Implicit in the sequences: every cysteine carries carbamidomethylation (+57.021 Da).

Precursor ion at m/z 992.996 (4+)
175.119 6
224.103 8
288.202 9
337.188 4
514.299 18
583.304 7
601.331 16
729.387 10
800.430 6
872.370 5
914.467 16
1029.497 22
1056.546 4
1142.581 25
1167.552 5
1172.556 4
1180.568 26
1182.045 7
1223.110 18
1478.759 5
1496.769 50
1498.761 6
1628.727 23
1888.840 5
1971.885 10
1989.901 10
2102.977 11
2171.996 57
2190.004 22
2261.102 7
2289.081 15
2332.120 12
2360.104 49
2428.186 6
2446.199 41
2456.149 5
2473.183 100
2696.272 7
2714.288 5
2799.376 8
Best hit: RQEEEEAAQSEQGRPYTLSVALPGSILDNAQSPELR
How sure: very strong, 99%
Mods: none | Matched intensity: 83% | Bond coverage: 19 of 35 | Order not fixed by the main ion series: R1-A7, A8-R14, P15-Y16, P23-S25, P33-E34
Matched peaks: 175.119 = y1, 288.202 = y2, 514.299 = y4, 601.331 = y5, 729.387 = y6, 800.430 = y7, 914.467 = y8, 1029.497 = y9, 1142.581 = y10, 1496.769 = y14, 872.370 = b7, 1628.727 = b14, 1888.840 = b16, 1989.901 = b17, 2102.977 = b18, 2190.004 = b19, 2289.081 = b20, 2360.104 = b21, 1180.568 = b21^2+, 2473.183 = b22, 2714.288 = b25, 1478.759 = y14-H2O, 1971.885 = b17-H2O, 2171.996 = b19-H2O, 2456.149 = b22-NH3, 2696.272 = b25-H2O, 2332.120 = a21, 583.304 = int PGSILD

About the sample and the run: The sample under study is from Cricetulus griseus. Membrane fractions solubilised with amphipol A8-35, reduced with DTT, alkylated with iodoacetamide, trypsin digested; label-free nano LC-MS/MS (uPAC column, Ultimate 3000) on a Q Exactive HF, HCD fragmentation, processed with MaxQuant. Experimental condition: strain: CHO cells; material: cells; extract: membrane fraction. The protein sample was treated with trypsin for digestion. These spectra were measured on Q Exactive HF. Fragment peaks have been charge-reduced to 1+ wherever their charge could be determined.